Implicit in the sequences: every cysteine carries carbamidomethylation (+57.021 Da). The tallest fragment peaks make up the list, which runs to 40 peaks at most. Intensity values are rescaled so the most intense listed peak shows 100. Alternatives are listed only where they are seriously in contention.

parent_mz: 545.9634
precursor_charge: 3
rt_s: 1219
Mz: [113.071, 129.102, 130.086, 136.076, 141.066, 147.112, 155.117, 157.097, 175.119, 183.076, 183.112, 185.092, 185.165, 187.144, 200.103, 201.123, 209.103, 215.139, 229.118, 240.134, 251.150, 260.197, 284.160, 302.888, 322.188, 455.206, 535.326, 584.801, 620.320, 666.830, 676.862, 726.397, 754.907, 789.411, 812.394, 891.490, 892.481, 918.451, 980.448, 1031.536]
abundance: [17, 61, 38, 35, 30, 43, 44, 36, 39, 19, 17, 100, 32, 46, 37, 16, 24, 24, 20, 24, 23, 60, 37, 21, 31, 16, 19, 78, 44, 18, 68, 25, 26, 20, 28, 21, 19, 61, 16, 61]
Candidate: (+26.02)-TGVLAHLEEERDLK, 80%; alternatively other, 20%
Neutral mass: 1634.868 Da
Explained peaks: b2 at 185.092, y9^2 at 584.801, y11^2 at 676.862, y8 at 1031.536, y7 at 918.451, y1-18 at 129.102, y2 at 260.197, y10^2 at 620.320, y1 at 147.112, y1-17 at 130.086, b3 at 284.160, a2 at 157.097, LAH internal at 322.188, y13^2 at 754.907, y12^2 at 726.397, AH internal at 209.103, HL internal at 251.150, y6 at 789.411, DL internal at 229.118, DL-28 internal at 201.123

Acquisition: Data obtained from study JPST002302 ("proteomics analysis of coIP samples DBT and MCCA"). Taxonomy: Mus musculus. Recorded for this sample: treatment: IgG control pull-down. Proteins were cut into peptides with trypsin. Tandem mass spectra were obtained on Q Exactive by means of HCD fragmentation.